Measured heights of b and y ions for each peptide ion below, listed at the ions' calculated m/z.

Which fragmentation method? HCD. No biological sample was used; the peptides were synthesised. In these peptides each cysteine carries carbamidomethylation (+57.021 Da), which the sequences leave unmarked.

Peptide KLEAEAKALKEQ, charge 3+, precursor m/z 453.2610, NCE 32
[147.0764,0.29] [y1] [242.1863,0.42] [b2] [276.1190,0.08] [y2]
[358.7187,0.18] [y6^2] [371.2289,0.27] [b3] [385.7240,0.16] [b7^2]
[394.2372,0.31] [y7^2] [404.2140,0.65] [y3] [421.2425,0.21] [b8^2]
[442.2660,0.91] [b4] [458.7585,0.06] [y8^2] [477.7846,0.23] [b9^2]
[494.2771,0.21] [y9^2] [517.2980,0.44] [y4] [558.7984,0.42] [y10^2]
[571.3086,1.00] [b5] [588.3351,0.85] [y5] [615.3405,0.54] [y11^2]
[642.3457,0.47] [b6] [716.4301,0.31] [y6] [770.4407,0.34] [b7]
[787.4672,0.18] [y7] [841.4778,0.20] [b8] [916.5098,0.12] [y8]
[954.5618,0.09] [b9] [987.5469,0.19] [y9]

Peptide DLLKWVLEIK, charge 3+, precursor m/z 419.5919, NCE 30
[147.1128,0.44] [y1] [229.1183,0.35] [b2] [251.6654,0.04] [y4^2]
[260.1969,0.81] [y2] [342.2024,0.30] [b3] [389.2395,0.29] [y3]
[458.2867,0.23] [y7^2] [470.2973,0.04] [b4] [502.3235,0.85] [y4]
[514.8288,0.06] [y8^2] [601.3920,0.30] [y5] [656.3766,0.35] [b5]
[755.4450,0.07] [b6] [787.4713,1.00] [y6] [915.5662,0.06] [y7]

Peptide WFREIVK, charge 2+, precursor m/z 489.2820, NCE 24
[147.1128,0.66] [y1] [246.1812,0.17] [y2] [334.1550,0.01] [b2]
[359.2653,0.06] [y3] [366.6950,0.09] [b5^2] [396.2423,0.03] [y6^2]
[416.2292,0.04] [b6^2] [488.3079,0.02] [y4] [490.2561,0.02] [b3]
[619.2987,0.11] [b4] [644.4090,0.07] [y5] [732.3828,0.40] [b5]
[791.4774,0.10] [y6] [831.4512,1.00] [b6]

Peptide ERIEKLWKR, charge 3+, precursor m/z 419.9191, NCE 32
[175.1190,0.27] [y1] [245.1503,0.05] [y3^2] [286.1510,0.11] [b2]
[301.6923,0.12] [y4^2] [303.2139,0.27] [y2] [328.6899,0.01] [b5^2]
[365.7398,0.06] [y5^2] [385.2320,0.15] [b6^2] [399.2350,0.07] [b3]
[430.2610,0.02] [y6^2] [478.2716,0.02] [b7^2] [486.8031,0.03] [y7^2]
[489.2932,1.00] [y3] [528.2776,0.29] [b4] [542.3191,0.03] [b8^2]
[564.8536,0.01] [y8^2] [602.3773,0.34] [y4] [656.3726,0.46] [b5]
[730.4722,0.04] [y5] [769.4567,0.04] [b6] [859.5148,0.01] [y6]
[955.5359,0.01] [b7]

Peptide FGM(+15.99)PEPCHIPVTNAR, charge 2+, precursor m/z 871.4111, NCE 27
[175.1190,0.03] [y1] [352.1326,0.21] [b3] [360.1990,0.03] [y3]
[461.2467,0.05] [y4] [578.2279,0.14] [b5] [582.8008,0.38] [y10^2]
[657.3679,1.00] [y6] [695.8484,0.92] [y12^2] [769.3661,0.17] [y13^2]
[770.4519,0.18] [y7] [797.8769,0.04] [y14^2] [907.5108,0.09] [y8]
[972.3702,0.09] [b8] [1085.4543,0.29] [b9] [1164.5942,0.74] [y10]
[1390.6896,0.29] [y12]

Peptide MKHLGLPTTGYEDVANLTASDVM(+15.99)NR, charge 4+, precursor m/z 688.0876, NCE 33
[175.1190,0.40] [y1] [199.1045,0.10] [b3^2] [268.1365,0.06] [y4^2]
[289.1619,0.10] [y2] [369.1660,0.09] [y6^2] [436.1973,0.25] [y3]
[510.2857,0.07] [b4] [518.7841,0.15] [b10^2] [535.2657,0.39] [y4]
[567.3072,0.07] [b5] [600.3157,0.07] [b11^2] [650.2927,0.37] [y5]
[664.8370,0.16] [b12^2] [680.3912,0.48] [b6] [722.3505,0.76] [b13^2]
[737.3246,1.00] [y6] [771.8847,0.57] [b14^2] [807.4033,0.56] [b15^2]
[808.3618,0.97] [y7] [864.4247,0.58] [b16^2] [909.4095,0.58] [y8]
[920.9667,0.08] [b17^2] [1022.4935,0.08] [y9] [1036.5608,0.09] [b10]
[1157.5729,0.11] [b22^2] [1443.6937,0.08] [b13]

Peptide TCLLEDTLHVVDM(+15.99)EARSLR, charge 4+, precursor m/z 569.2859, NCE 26
[175.1190,0.02] [y1] [262.0856,0.31] [b2] [301.6903,0.01] [y5^2]
[375.1697,0.08] [b3] [439.7293,0.05] [y7^2] [443.5628,0.02] [y11^3]
[488.2537,0.03] [b4] [514.9401,0.04] [y13^3] [546.7770,0.07] [y9^2]
[553.2824,0.09] [y14^3] [596.2966,0.21] [y15^3] [633.9913,0.52] [y16^3]
[664.8406,0.09] [y11^2] [671.6860,1.00] [y17^3] [698.8425,0.02] [b12^2]
[721.3826,0.02] [y12^2] [725.0295,0.05] [y18^3] [771.9065,0.03] [y13^2]
[829.4200,0.04] [y14^2] [893.9412,0.16] [y15^2] [950.4833,0.03] [y16^2]

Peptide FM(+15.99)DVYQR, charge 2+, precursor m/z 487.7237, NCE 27
[175.1190,0.08] [y1] [283.1583,0.01] [y4^2] [295.1111,0.23] [b2]
[303.1775,0.07] [y2] [410.1380,0.14] [b3] [414.1895,0.14] [y6^2]
[466.2408,0.33] [y3] [509.2065,0.04] [b4] [565.3093,0.18] [y4]
[672.2698,0.01] [b5] [680.3362,1.00] [y5] [800.3284,0.01] [b6]
[827.3716,0.16] [y6]

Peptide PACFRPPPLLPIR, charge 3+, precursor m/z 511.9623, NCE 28
[169.0972,0.20] [b2] [175.1190,0.29] [y1] [193.1315,0.02] [y3^2]
[316.6523,0.06] [b5^2] [329.1278,0.05] [b3] [365.1787,0.09] [b6^2]
[385.2558,0.18] [y3] [403.2683,0.05] [y7^2] [413.7051,0.13] [b7^2]
[451.7947,0.08] [y8^2] [462.2314,0.07] [b8^2] [498.3398,0.10] [y4]
[518.7735,0.11] [b9^2] [529.8453,0.06] [y9^2] [575.3155,0.12] [b10^2]
[603.3795,0.17] [y10^2] [611.4239,0.07] [y5] [632.2973,0.05] [b5]
[683.3948,0.88] [y11^2] [708.4767,0.07] [y6] [718.9134,1.00] [y12^2]
[902.5822,0.05] [y8]

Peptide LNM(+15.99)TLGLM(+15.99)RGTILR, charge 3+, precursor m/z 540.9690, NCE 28
[175.1190,0.07] [y1] [228.1343,0.35] [b2] [358.2323,0.01] [y6^2]
[375.1697,0.10] [b3] [431.7500,0.07] [y7^2] [476.2173,0.02] [b4]
[516.8028,0.81] [y9^2] [531.7754,0.04] [b9^2] [559.3562,0.03] [y5]
[573.3448,0.60] [y10^2] [589.3014,0.03] [b5] [623.8687,0.96] [y11^2]
[697.3864,1.00] [y12^2] [754.4078,0.51] [y13^2] [759.4069,0.02] [b7]

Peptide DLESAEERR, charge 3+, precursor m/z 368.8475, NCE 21
[166.1137,0.01] [y2^2] [175.1190,0.01] [y1] [229.1183,0.07] [b2]
[230.6350,0.03] [y3^2] [295.1562,0.01] [y4^2] [330.6748,0.02] [y5^2]
[331.2201,0.02] [y2] [358.1609,0.01] [b3] [374.1908,0.29] [y6^2]
[438.7121,1.00] [y7^2] [460.2627,0.01] [y3] [495.2542,0.03] [y8^2]

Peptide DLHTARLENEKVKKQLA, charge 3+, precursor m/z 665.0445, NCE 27
[203.1390,0.28] [y2] [229.1183,0.16] [b2] [366.1772,0.63] [b3]
[407.7791,0.16] [y7^2] [459.2926,0.18] [y4] [467.2249,0.12] [b4]
[468.7485,0.15] [b8^2] [525.7700,0.11] [b9^2] [587.3875,0.15] [y5]
[590.2913,0.32] [b10^2] [654.3387,0.30] [b11^2] [686.4559,0.25] [y6]
[703.8730,0.36] [b12^2] [763.9543,0.30] [y13^2] [767.9205,0.17] [b13^2]
[814.4781,1.00] [y14^2] [831.9680,0.26] [b14^2] [883.0076,0.54] [y15^2]
[895.9972,0.35] [b15^2]